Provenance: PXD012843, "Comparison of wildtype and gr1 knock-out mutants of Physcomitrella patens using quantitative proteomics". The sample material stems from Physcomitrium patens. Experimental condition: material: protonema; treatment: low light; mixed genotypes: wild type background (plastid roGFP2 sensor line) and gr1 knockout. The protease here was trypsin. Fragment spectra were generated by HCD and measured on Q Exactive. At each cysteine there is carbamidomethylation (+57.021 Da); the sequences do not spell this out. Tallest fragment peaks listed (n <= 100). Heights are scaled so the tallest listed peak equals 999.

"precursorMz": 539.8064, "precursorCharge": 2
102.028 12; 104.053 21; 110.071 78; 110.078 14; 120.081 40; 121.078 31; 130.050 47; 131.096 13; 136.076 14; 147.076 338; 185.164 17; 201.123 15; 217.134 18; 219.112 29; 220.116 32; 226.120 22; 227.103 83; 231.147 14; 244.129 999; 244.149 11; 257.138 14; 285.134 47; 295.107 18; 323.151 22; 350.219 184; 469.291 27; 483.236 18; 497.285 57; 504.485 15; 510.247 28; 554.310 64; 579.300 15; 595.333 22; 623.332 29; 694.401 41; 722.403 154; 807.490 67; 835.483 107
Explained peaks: 147.076 (y1 +Q) | 244.129 (y2 +P) | 350.219 (b3 +VLH) | 497.285 (b4 +F) | 554.310 (b5 +G) | 722.403 (b7 +PA) | 835.483 (b8 +I) | 130.050 (y1-NH3) | 226.120 (y2-H2O) | 227.103 (y2-NH3) | 185.164 (a2) | 469.291 (a4) | 694.401 (a7) | 807.490 (a8) | 257.138 (int(HF-CO)) | 285.134 (int(HF)) | 110.071 (immonium H) | 120.081 (immonium F)
Sequence: VLHFGPAIPQ (99%)
Mods: none | Chemical formula: C52H79N13O12 | Calculated monoisotopic mass: 1077.5971 Da | Bonds covered: 6 of 9 | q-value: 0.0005 | Neutral mass: 1077.598 Da | Peptide ends: one end was not made by the enzyme | Order taken from the database: V1-H3, P6-A7